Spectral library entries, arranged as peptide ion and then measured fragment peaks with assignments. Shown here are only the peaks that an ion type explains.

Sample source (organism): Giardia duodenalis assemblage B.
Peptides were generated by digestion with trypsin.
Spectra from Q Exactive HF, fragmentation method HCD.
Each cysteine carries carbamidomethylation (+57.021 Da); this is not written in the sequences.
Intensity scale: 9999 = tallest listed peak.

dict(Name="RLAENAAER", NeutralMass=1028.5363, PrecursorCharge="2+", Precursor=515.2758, peak_list={84.045: (917, "imm. E-18"), 86.097: (2000, "imm. L/I"), 87.056: (491, "imm. N"), 102.055: (1685, "imm. E"), 112.087: (1775, "imm. R-17"), 129.113: (603, "a(1)"), 157.108: (1687, "y(1)-18"), 158.093: (1063, "y(1)-17"), 175.119: (9999, "y(1)"), 287.136: (898, "y(2)-17"), 304.161: (494, "y(2)"), 358.176: (489, "y(3)-17"), 470.270: (644, "b(4)"), 506.763: (6261, "parent-17^2"), 560.281: (1222, "y(5)"), 584.314: (631, "b(5)"), 655.349: (1133, "b(6)"), 726.385: (1415, "b(7)"), 760.354: (1149, "y(7)"), 827.435: (894, "a(8)"), 838.402: (473, "b(8)-17"), 855.435: (2831, "b(8)"), 873.448: (1930, "y(8)")})
Estimated probability: 0.99